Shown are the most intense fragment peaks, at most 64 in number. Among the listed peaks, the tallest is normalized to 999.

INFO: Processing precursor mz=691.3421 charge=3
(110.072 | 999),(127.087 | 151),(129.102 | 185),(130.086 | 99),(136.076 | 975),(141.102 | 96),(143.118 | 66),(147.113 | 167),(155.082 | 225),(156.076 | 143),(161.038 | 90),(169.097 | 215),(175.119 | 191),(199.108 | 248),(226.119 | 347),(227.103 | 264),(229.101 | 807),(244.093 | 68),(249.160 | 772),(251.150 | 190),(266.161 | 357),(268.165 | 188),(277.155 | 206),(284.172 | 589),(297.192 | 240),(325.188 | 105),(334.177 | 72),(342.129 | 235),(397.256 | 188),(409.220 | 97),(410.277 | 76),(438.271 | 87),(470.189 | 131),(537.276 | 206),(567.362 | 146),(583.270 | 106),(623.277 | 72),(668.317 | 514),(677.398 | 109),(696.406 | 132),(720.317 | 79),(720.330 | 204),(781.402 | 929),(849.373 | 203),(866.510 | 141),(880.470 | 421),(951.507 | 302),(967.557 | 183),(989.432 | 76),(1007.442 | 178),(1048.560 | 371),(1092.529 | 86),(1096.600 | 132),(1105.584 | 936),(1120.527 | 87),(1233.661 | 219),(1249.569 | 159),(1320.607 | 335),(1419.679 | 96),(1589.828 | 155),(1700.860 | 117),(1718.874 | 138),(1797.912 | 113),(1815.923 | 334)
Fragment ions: none
Matches: not identified
Measured neutral mass: 2071.004 Da

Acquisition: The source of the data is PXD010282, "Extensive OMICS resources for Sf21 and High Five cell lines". The study covers Spodoptera frugiperda and Trichoplusia ni. Sample details: strain: Sf21; material: cells; extract: tryptic peptides, high pH reversed-phase prefractionated; method: MaxQuant Andromeda peak list, HCD FTMS. Protease used: trypsin. Peaks come from MaxQuant's processed lists, in which most multiply charged fragments are given as 1+.